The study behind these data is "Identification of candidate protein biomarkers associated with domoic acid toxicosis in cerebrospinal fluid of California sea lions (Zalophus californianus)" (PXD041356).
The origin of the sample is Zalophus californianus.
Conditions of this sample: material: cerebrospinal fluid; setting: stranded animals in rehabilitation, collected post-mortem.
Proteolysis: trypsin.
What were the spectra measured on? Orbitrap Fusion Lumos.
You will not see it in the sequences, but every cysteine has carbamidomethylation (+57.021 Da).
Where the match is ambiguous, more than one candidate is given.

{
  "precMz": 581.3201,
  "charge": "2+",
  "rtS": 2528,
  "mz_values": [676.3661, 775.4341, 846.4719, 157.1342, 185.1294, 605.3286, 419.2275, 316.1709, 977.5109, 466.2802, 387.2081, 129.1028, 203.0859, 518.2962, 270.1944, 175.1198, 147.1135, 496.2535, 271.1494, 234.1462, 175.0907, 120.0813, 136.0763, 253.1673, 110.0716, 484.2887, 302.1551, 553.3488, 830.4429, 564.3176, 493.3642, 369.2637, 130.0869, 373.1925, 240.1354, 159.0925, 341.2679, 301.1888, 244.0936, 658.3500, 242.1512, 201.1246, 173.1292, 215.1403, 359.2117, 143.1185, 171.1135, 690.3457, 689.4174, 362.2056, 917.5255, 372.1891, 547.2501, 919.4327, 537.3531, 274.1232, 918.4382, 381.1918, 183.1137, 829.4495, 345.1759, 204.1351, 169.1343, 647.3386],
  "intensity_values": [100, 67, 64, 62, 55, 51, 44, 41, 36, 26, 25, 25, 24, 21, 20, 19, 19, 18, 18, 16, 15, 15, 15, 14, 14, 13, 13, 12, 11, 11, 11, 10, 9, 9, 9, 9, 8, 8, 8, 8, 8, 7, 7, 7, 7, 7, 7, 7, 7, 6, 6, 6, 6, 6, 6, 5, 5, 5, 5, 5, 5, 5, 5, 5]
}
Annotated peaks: y1-H2O at 129.1028 | y1-NH3 at 130.0869 | internal AV-CO at 143.1185 | y1 at 147.1135 | a2 at 157.1342 | internal AV at 171.1135 | internal MA-CO at 175.0907 | b2 at 185.1294 | internal MA at 203.0859 | y2 at 234.1462 | internal AVA at 242.1512 | internal MAV at 302.1551 | b3 at 316.1709 | y3-NH3 at 345.1759 | a4 at 359.2117 | y3 at 362.2056 | internal SVGQ at 372.1891 | internal MAVA at 373.1925 | b4 at 387.2081 | y4 at 419.2275 | y5 at 518.2962 | y6 at 605.3286 | y7-H2O at 658.3500 | y7 at 676.3661 | y8 at 775.4341 | y9-NH3 at 829.4495 | y9 at 846.4719 | y10 at 977.5109
Sequence: ALMAVASVGQSK (0.99)
Modifications: none | Monoisotopic mass: 1160.6223 Da | Mass error: +2.8 ppm | Matched intensity: 67% | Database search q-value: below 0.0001 | From protein: Platelet-activating factor acetylhydrolase (PLA2G7, A0A6J2DSS9) | Protein positions: 44-55 | Species: Zalophus californianus | Neutral mass: 1160.626 Da | Order not fixed by the main ion series: A1-L2